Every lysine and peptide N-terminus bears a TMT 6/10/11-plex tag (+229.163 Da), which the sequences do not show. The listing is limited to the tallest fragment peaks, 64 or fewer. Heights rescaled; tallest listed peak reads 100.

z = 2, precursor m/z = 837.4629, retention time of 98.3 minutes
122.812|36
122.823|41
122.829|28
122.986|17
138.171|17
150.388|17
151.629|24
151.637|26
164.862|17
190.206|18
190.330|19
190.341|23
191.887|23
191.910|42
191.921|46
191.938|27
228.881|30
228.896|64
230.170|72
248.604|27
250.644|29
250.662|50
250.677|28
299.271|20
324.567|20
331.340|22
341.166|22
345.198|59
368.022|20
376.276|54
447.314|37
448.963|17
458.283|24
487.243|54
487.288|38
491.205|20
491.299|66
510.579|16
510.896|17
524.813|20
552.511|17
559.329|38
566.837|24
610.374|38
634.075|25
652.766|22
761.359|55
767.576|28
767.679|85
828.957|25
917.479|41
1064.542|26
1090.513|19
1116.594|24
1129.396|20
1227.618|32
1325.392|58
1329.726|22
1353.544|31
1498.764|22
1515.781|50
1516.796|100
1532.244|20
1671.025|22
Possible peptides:
- DITTQEFYAK | almost certain, 99%
Mods: only the fixed ones; Chemical formula: C71[13C]8H122N14[15N]2O23; Precursor error: +2.1 ppm; Bonds covered: 7 of 9; Observed mass: 1672.911 Da; Order not shown by the fragments: T4-E6
Peak assignments:
- 376.28: y1
- 447.31: y2
- 610.37: y3
- 1329.73: y9
- 345.20: b1
- 458.28: b2
- 559.33: b3
- 917.48: b6
- 1064.54: b7
- 1227.62: b8
- 828.96: precursor-NH3²⁺
- 230.17: cleaved tag

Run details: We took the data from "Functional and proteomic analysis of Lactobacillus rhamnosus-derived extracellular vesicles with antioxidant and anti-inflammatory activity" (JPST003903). Sampled organism(s): Lacticaseibacillus rhamnosus. The sample: strain: BS-Pro-8 (KCTC 15876BP); material: bacterial vesicles (extracellular vesicles and cell-derived vesicles, pooled); method: TMT 6-plex, nano-LC C18, Orbitrap Exploris 480; tmt channels: extracellular vesicles and cell-derived vesicles. For digestion, trypsin was used. Peptide fragmentation: HCD.